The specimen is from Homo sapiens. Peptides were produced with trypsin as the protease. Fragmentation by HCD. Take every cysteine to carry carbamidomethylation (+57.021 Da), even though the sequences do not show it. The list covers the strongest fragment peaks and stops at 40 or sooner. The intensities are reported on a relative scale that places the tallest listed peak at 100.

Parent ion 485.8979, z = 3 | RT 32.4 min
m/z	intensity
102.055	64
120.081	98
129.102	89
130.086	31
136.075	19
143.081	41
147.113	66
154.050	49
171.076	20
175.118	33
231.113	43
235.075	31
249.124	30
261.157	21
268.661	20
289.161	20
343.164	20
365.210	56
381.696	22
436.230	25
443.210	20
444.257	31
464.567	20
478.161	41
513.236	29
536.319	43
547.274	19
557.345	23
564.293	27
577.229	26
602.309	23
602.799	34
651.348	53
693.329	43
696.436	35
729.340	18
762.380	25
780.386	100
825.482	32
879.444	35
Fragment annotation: 102.055 imm. E, 120.081 imm. F, 129.102 y1-H2O+, 130.086 y1-NH3+, 147.113 y1+, 171.076 b2-CH4SO+, 235.075 b2+, 261.157 y2+, 268.661 y4++, 381.696 y6-H2O++, 443.210 int(DVVE), 464.567 precursor-CH4SO+++, 478.161 b4+, 536.319 y4+, 547.274 y9++, 577.229 b5+, 602.309 y10-H2O++, 602.799 y10-NH3++, 651.348 y5+, 762.380 y6-H2O+, 780.386 y6+, 879.444 y7+
Peptide matches:
1) SM(ox)QDVVEDFKNK	99%
Modifications: oxidation on M2 | Formula: C61H98N16O23S | Calculated mass: 1454.6711 Da | Intensity explained: 61% | From protein: Keratin, type II cytoskeletal 7 (KRT7, P08729) | Residues: 168-179 | Species: Homo sapiens | Order not fixed by the main ion series: S1-M2, F9-K10